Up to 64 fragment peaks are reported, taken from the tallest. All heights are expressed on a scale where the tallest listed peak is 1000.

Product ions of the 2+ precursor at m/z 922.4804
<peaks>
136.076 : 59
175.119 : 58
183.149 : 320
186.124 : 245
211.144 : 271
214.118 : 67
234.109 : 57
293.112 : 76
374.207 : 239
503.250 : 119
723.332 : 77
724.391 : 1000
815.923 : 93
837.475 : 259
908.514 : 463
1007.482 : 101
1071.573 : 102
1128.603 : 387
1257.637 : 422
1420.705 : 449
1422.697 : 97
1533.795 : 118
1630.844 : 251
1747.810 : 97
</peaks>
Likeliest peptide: NVPIYEGYALPHAIMR (prob. 99%)
Modifications: none; Elemental formula: C85H130N22O22S; Monoisotopic mass: 1842.9451 Da; Error: +0.6 ppm; Intensity explained: 95%; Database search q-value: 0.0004; Order not shown by the fragments: N1-V2, P11-M15
Labelled peaks: 136.076 = immonium Y, 175.119 = y1+, 183.149 = int(PI-CO), 186.124 = a2+, 211.144 = int(PI), 214.118 = b2+, 293.112 = int(YE), 374.207 = int(PIY), 503.250 = int(PIYE), 723.332 = int(PIYEGY), 724.391 = y6+, 815.923 = y14++, 837.475 = y7+, 908.514 = y8+, 1007.482 = b9+, 1071.573 = y9+, 1128.603 = y10+, 1257.637 = y11+, 1420.705 = y12+, 1533.795 = y13+, 1630.844 = y14+

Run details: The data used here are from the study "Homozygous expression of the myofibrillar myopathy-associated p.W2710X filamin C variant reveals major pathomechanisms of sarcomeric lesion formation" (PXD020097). This sample is of Mus musculus origin. The sample: material: soleus muscle fiber sarcoplasm, laser-microdissected; extract: tryptic digest. Proteins were cut into peptides with trypsin. MS instrument: Q Exactive.